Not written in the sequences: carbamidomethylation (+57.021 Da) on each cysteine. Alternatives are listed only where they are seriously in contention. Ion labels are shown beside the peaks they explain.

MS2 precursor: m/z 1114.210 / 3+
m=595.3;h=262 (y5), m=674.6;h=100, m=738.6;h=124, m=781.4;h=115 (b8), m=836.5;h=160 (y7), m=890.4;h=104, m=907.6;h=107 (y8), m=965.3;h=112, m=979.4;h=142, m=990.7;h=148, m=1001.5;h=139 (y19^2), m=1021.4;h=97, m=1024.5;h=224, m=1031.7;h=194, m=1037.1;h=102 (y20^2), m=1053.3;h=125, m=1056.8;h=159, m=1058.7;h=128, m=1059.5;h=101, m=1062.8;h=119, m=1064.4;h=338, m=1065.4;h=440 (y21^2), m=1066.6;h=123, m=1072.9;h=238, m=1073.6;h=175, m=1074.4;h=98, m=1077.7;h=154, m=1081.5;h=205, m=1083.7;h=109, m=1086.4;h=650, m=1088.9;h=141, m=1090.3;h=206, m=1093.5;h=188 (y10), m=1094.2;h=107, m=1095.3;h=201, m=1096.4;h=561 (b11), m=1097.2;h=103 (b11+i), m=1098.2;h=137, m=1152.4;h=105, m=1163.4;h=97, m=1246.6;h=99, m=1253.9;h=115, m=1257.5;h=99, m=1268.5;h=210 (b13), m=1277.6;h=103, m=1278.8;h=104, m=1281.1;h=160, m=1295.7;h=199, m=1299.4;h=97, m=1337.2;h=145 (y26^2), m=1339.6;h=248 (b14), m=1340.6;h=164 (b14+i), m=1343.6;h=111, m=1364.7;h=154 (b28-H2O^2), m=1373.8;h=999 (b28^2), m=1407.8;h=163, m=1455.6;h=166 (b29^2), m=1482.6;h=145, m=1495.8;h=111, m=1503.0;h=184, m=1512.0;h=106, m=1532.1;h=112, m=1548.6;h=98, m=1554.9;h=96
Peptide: APTATILIDEADGASSGATNDLYDAAQLYLGSR
Assignment confidence: fairly high
Modified residues: none
Chemical formula: C143H226N38O54
Explained intensity: 38%
Backbone bonds with an ion: 11 of 32
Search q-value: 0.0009
Residues the ladder does not order: A1-L7, D9-A11, S15-Y23, D24-A25, Q27-L28, L30-R33

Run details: Digestion was done with trypsin. Fragmented by CID. Expect fragment mass errors of up to 0.5 m/z.